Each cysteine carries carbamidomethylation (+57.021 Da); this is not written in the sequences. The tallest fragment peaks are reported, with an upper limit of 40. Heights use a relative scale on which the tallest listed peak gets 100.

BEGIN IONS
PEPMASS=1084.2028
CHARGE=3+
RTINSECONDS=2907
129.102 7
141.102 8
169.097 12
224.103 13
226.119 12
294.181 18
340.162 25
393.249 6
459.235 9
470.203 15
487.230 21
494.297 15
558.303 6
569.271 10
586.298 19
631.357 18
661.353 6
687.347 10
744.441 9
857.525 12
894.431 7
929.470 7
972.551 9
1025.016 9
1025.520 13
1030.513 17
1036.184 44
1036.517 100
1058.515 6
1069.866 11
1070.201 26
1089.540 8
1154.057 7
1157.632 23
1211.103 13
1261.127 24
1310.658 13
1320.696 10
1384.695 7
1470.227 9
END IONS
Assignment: (+43.01)-TPAGNFVTLEEGKGDLEEYGQDLLHTVFK
How sure: confident
Modified residues: carbamylation on the N-terminus
Elemental formula: C145H220N36O49
Calculated mass: 3249.5830 Da
Precursor error: +1.1 ppm
Matched intensity: 71%
Measured neutral mass: 3249.587 Da
Stretches of unproven order: P2-F6, T8-L9, G12-E18, G20-Q21, F28-K29
Marked peaks:
129.102 y(1)-H2O
224.103 b(2)-H2O
226.119 internal PAG
294.181 y(2)
340.162 internal PAGN
393.249 y(3)
487.230 internal PAGNF
494.297 y(4)
586.298 internal PAGNFV
631.357 y(5)
744.441 y(6)
857.525 y(7)
972.551 y(8)
1025.016 y(18)²⁺
1025.520 y(18)²⁺ 13C
1036.184 y(28)³⁺
1036.517 y(28)³⁺ 13C
1089.540 y(19)²⁺
1154.057 y(20)²⁺
1157.632 y(10)
1261.127 y(22)²⁺
1310.658 y(23)²⁺
1320.696 y(11)

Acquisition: Sample organism: Homo sapiens. Experimental condition: clinical group: histologically normal; time: fetal; material: ovary; extract: basic reversed-phase peptide fractionation; method: basic reversed-phase fractionation, LTQ Orbitrap Velos; fraction: 16. The proteins had been digested by trypsin. These are HCD spectra.